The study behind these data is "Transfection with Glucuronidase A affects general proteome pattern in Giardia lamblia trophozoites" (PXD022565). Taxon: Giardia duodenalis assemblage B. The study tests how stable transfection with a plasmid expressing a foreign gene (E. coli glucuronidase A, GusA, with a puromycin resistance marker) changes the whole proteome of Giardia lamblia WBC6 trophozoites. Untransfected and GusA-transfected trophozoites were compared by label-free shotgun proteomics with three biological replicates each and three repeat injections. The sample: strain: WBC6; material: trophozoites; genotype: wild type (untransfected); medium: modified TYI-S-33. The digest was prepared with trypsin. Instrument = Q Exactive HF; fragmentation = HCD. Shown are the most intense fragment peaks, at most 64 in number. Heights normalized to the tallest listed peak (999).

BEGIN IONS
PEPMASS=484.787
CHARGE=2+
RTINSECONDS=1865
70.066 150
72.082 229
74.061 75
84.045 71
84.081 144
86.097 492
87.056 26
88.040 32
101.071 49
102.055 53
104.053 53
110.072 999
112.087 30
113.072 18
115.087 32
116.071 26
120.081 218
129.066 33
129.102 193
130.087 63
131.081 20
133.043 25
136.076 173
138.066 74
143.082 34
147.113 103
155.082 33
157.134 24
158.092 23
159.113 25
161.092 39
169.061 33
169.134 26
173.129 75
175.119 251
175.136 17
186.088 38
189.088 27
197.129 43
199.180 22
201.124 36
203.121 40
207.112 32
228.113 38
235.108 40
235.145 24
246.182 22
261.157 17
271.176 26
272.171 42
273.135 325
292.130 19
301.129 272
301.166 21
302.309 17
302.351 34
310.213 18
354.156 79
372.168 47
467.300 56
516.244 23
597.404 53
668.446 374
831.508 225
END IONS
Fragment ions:
y(1)+ +R 175.119
y(5)+ 597.404
y(6)+ +A 668.446
y(7)+ +Y 831.508
b(2)+ +HY 301.129
b(3)+ +A 372.168
y(1)-NH3+ 158.092
y(2)-NH3+ 271.176
y(4)-NH3+ 467.300
b(3)-H2O+ 354.156
a(2)+ 273.135
internal PV-CO 169.134
internal PV 197.129
internal YA-CO 207.112
internal YA 235.108
internal LPV 310.213
immonium P 70.066
immonium V 72.082
immonium L/I 86.097
immonium H 110.072
immonium R-NH3 112.087
immonium Y 136.076
Likeliest peptide: HYALPVLR (99%)
PTMs: none
Monoisotopic mass: 967.5603 Da
Explained intensity: 66%
Bonds covered: 4 of 7